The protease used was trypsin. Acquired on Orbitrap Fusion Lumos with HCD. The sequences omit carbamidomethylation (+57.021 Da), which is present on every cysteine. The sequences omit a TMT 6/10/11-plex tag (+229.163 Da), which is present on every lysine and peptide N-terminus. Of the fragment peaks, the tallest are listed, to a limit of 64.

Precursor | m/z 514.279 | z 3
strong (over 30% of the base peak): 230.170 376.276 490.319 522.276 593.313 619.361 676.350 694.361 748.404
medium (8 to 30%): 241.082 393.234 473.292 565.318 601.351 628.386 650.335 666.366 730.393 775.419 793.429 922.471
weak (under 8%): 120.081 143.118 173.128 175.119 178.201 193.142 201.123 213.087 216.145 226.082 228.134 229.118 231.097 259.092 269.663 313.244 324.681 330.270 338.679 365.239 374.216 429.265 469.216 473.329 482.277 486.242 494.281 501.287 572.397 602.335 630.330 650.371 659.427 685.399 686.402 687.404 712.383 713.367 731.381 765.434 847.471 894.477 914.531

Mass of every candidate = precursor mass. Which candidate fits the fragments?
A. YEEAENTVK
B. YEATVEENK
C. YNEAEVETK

Best fit: B
The b and y ions that match come to 3 for A, 11 for B and 2 for C.

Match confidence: confident
Fragment annotation: 173.128 = internal-TV-CO, 201.123 = internal-TV, 229.118 = internal-VE, 230.170 = intact tag, 231.097 = internal-EE-CO, 241.082 = internal-EE-H2O, 259.092 = internal-EE, 365.239 = a_1, 376.276 = y_1, 393.234 = b_1, 473.292 = y_2-NH3, 490.319 = y_2, 494.281 = a_2, 522.276 = b_2, 565.318 = a_3, 593.313 = b_3, 601.351 = y_3-H2O, 602.335 = y_3-NH3, 619.361 = y_3, 666.366 = a_4, 676.350 = b_4-H2O, 694.361 = b_4, 730.393 = y_4-H2O, 731.381 = y_4-NH3, 748.404 = y_4, 765.434 = a_5, 775.419 = b_5-H2O, 793.429 = b_5, 847.471 = y_5, 894.477 = a_6, 922.471 = b_6